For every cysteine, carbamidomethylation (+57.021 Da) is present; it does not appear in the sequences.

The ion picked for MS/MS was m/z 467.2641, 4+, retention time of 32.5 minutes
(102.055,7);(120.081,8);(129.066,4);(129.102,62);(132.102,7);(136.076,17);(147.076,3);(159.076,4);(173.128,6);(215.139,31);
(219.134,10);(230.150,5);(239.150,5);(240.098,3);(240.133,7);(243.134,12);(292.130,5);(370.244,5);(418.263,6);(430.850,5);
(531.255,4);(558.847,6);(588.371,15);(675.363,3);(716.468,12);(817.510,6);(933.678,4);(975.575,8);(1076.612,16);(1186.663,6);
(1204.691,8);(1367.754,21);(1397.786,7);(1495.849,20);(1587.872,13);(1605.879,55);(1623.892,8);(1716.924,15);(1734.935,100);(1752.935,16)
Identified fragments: y_1 +L 132.10 | y_2 +S 219.13 | y_4 +KA 418.26 | y_6 +GL 588.37 | y_7 +K 716.47 | y_8 +T 817.51 | y_10 +SA 975.58 | y_11 +T 1076.61 | y_12 +Q 1204.69 | y_13 +Y 1367.75 | y_14 +K 1495.85 | y_15 +Q 1623.89 | y_16 +E 1752.94 | b_2 +LE 243.13 | b_16 1734.94 | y_12-H2O 1186.66 | y_13-H2O(2+) 675.36 | y_15-H2O 1605.88 | b_16-H2O 1716.92 | a_2 215.14 | internal SA 159.08 | internal TK 230.15 | internal YQ 292.13 | internal GLKA 370.24 | imm(E) 102.06 | imm(Y) 136.08
Matches:
1) LEQKYQTSATKGLKASL [99%]
Theoretical neutral mass: 1865.0258 Da; Mass error: +0.8 ppm; Backbone bonds with an ion: 13 of 16; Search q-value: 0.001; Source protein: Potassium-transporting ATPase alpha chain 1 (Atp4a, Q64436); Measured neutral mass: 1865.027 Da; Residues the ladder does not order: S8-A9, G12-L13, K14-A15

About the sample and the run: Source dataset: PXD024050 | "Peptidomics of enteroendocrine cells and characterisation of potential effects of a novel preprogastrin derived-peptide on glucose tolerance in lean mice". Taxonomy: Mus musculus. A protease was not used on the sample before the peptides were measured. Acquired on Q Exactive.